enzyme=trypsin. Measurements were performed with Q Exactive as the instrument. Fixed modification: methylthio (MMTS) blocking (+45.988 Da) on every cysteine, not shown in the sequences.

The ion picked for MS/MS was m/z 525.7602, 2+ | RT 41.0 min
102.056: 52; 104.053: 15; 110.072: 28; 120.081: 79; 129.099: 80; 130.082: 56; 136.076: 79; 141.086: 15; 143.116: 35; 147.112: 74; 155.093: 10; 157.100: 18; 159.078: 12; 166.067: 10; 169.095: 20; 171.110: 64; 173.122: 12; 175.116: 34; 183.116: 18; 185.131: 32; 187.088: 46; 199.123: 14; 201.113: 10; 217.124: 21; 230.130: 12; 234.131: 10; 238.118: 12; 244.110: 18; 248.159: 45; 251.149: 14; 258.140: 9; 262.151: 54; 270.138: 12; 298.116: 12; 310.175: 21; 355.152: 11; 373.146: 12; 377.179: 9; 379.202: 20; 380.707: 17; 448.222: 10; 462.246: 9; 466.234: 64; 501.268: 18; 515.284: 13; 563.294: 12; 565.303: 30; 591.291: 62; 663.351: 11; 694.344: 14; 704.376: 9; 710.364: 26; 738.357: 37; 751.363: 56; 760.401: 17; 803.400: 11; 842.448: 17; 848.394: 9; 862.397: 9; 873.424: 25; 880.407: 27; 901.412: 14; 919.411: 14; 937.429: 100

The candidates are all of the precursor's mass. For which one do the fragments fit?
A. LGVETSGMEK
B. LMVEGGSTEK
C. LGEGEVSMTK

The peptide is LGEGEVSMTK (C).

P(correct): 0.99
Annotation:
102.056  imm. E
104.053  imm. M
143.116  a2
147.112  y1
171.110  b2
248.159  y2
379.202  y3
448.222  y4-H2O
466.234  y4
565.303  y5
694.344  y6
751.363  y7
862.397  y8-H2O
880.407  y8
919.411  y9-H2O
937.429  y9